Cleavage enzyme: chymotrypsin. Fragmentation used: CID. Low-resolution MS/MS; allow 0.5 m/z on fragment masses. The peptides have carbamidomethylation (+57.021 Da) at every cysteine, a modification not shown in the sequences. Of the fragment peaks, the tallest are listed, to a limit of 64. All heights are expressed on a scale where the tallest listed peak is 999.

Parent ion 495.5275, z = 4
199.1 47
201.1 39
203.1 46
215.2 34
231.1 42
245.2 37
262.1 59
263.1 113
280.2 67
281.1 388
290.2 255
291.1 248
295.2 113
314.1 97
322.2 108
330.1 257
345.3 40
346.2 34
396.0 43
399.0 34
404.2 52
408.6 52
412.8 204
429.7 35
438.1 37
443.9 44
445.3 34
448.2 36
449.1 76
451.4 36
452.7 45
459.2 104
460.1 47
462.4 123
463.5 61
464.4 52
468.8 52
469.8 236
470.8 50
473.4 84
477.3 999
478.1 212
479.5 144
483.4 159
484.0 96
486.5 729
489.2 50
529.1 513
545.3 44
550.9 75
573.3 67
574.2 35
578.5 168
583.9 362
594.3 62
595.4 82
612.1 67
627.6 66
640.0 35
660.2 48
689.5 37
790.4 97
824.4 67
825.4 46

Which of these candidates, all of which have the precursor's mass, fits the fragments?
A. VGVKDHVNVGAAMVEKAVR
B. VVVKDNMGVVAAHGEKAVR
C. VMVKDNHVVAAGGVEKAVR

VMVKDNHVVAAGGVEKAVR, option C.

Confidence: 0.99
Marked peaks:
- a2, 203.1
- b2, 231.1
- b3, 330.1
- y3, 345.3
- b7++, 412.8
- y9++, 443.9
- b8++, 462.4
- y14+++, 469.8
- y4, 473.4
- y10++, 479.5
- y11++, 529.1
- b5, 573.3
- y12++, 578.5
- y17+++, 583.9
- b13++, 640.0
- b14++, 689.5
- b7, 824.4